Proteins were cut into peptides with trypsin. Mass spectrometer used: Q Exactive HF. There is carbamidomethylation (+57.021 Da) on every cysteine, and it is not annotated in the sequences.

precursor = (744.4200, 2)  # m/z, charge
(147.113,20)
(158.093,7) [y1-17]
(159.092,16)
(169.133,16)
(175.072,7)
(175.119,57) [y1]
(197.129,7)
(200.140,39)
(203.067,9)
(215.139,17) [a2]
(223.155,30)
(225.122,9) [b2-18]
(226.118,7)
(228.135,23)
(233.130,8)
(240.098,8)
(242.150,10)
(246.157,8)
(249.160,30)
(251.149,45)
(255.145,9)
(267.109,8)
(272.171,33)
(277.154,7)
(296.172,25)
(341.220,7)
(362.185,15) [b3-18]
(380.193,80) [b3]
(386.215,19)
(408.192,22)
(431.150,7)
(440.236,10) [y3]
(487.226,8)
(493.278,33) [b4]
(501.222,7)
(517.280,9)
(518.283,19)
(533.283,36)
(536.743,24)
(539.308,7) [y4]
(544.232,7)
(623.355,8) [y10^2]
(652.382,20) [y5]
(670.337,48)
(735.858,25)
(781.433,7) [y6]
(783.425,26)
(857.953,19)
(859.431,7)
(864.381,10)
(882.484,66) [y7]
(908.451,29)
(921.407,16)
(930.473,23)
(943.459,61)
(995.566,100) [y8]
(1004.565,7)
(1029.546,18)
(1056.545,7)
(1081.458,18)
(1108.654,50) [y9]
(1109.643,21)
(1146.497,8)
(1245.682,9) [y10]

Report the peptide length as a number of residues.
Residue count: 12.

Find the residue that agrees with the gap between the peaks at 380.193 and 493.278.
The separation is 113.085, consistent with leucine or isoleucine (L/I) at residue mass 113.084.

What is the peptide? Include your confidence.
LEHLITELVHQR
Conf.: 0.99

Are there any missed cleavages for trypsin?
No missed sites.

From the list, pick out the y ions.
y1, y3, y4, y5, y6, y7, y8, y9 and y10.